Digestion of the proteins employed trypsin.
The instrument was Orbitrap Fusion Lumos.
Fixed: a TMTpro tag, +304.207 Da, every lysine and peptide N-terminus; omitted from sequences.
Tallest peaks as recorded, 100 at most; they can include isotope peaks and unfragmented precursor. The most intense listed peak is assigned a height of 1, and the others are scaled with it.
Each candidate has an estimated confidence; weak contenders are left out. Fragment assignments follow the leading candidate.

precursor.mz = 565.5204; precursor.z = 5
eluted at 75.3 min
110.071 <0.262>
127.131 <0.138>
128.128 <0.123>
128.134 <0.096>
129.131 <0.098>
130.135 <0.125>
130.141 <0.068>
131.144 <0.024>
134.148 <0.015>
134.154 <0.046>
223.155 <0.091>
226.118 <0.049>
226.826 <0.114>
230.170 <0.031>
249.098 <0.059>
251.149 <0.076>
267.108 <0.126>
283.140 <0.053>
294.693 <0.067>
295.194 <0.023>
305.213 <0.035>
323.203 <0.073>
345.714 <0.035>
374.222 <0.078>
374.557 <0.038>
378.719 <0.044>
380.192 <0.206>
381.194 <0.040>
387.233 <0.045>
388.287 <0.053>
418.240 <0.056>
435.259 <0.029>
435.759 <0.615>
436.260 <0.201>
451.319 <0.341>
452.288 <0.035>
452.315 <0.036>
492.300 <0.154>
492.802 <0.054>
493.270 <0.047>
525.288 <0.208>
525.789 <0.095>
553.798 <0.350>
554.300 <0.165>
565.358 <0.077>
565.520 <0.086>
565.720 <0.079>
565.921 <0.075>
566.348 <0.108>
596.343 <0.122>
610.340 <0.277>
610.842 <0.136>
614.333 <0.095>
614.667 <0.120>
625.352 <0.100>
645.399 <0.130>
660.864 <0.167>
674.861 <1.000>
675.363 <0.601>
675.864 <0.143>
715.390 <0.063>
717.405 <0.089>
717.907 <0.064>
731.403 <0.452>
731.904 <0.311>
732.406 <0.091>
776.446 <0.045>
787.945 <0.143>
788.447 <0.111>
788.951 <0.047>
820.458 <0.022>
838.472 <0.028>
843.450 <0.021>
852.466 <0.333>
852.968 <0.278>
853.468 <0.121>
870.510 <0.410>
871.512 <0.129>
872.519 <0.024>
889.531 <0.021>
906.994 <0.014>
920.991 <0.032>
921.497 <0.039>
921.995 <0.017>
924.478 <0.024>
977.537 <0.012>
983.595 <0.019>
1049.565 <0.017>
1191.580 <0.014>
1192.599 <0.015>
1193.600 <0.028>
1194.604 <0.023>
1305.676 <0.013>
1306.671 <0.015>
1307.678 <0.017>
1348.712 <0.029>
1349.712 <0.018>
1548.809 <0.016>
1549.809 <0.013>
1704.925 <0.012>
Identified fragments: y1 +K (451.319), y2++ +H (294.693), y3 +G (645.399), y3++ (323.203), y4++ +Q (387.233), y5 +P (870.510), y5++ (435.759), y6 +I (983.595), y6++ (492.300), y7+++ +H (374.222), y8++ +E (625.352), b4++ (345.714), b7 +FPD (1049.565), b7++ (525.288), b8++ +G (553.798), b9++ +L (610.340), b10 +E (1348.712), b10++ (674.861), b11++ +L (731.403), b12++ +I (787.945), b13++ +E (852.466), b14++ +H (920.991), b14+++ (614.333), b15++ +I (977.537), y4-NH3++ (378.719), b5-NH3 (820.458), p^5 (565.520), int HI-CO (223.155), int PQ (226.118), int EH-H2O (249.098), int HI (251.149), int EH (267.108), int PQG (283.140), int IEH (380.192), imm(H) (110.071), cleaved tag (305.213), reporter (127.131), reporter (128.128), reporter (128.134), reporter (129.131), reporter (130.135), reporter (130.141), reporter (131.144), reporter (134.148), reporter (134.154), y2++ iso1 (295.194), y7+++ iso1 (374.557), int IEH iso1 (381.194), y5++ iso1 (436.260), y6++ iso1 (492.802), b7++ iso1 (525.789), b8++ iso1 (554.300), p^5 iso1 (565.720), p^5 iso2 (565.921), b9++ iso1 (610.842), b14+++ iso1 (614.667), b10++ iso1 (675.363), b10++ iso2 (675.864), b11++ iso1 (731.904), b11++ iso2 (732.406), b12++ iso1 (788.447), b12++ iso2 (788.951), b13++ iso1 (852.968), b13++ iso2 (853.468), y5 iso1 (871.512), y5 iso2 (872.519), b14++ iso1 (921.497), b14++ iso2 (921.995), b10 iso1 (1349.712)
Top hit: AGTRFPDGLELIEHIPQGHK (confidence 0.99)
Modified residues: only the fixed ones
Calculated mass: 2822.5688 Da
Bond coverage: 14 of 19
Precursor neutral mass: 2822.566 Da